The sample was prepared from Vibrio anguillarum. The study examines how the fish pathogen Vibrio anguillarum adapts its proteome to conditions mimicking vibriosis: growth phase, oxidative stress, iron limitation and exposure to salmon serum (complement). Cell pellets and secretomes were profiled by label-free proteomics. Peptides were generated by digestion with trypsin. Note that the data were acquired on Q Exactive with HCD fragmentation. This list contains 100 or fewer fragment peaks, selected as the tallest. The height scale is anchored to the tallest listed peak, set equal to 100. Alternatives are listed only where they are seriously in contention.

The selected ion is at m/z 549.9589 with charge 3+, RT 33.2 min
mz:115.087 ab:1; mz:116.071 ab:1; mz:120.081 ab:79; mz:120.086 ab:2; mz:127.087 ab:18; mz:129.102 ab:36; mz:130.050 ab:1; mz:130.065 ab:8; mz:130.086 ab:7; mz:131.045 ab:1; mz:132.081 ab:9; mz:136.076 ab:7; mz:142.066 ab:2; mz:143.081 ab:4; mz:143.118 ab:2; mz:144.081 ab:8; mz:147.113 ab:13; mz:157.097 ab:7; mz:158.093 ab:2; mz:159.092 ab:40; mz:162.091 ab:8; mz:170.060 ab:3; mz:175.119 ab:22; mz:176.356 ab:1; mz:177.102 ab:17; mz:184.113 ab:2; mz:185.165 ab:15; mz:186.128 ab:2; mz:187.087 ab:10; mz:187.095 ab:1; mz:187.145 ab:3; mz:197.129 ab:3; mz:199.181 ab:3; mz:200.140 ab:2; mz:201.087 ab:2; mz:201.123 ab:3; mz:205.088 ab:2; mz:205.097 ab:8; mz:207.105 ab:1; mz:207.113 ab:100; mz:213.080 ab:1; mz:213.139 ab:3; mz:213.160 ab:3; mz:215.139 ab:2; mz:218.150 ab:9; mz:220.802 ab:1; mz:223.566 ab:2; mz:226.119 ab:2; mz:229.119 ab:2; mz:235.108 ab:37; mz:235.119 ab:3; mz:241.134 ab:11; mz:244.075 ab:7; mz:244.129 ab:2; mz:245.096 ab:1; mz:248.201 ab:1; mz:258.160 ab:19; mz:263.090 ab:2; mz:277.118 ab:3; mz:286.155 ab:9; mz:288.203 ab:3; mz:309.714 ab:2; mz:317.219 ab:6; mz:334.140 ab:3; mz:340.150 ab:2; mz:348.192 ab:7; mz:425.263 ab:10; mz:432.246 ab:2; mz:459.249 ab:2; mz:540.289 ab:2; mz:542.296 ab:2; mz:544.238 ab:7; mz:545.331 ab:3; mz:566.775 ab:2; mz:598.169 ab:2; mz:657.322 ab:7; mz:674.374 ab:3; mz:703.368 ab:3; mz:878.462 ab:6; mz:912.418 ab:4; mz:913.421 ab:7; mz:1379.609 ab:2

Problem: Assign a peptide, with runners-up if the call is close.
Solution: DKQGDLIGFEIDVAK (confidence 99%)

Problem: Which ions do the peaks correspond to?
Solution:
147.113	y1 +K
218.150	y2 +A
317.219	y3 +V
432.246	y4 +D
545.331	y5 +I
674.374	y6 +E
878.462	y8 +GF
244.129	b2 +DK
544.238	b5 +QGD
657.322	b6 +L
129.102	y1-H2O
130.086	y1-NH3
200.140	y2-H2O
201.123	y2-NH3
226.119	b2-H2O
334.140	int(GFE)
120.081	imm. F
Another precursor seems to contribute: SFLVWVNEEDHLR [z=3] - y1 175.119, b2 235.108, y2 288.203, b3 348.192, y3 425.263, y4 540.289, y7 912.418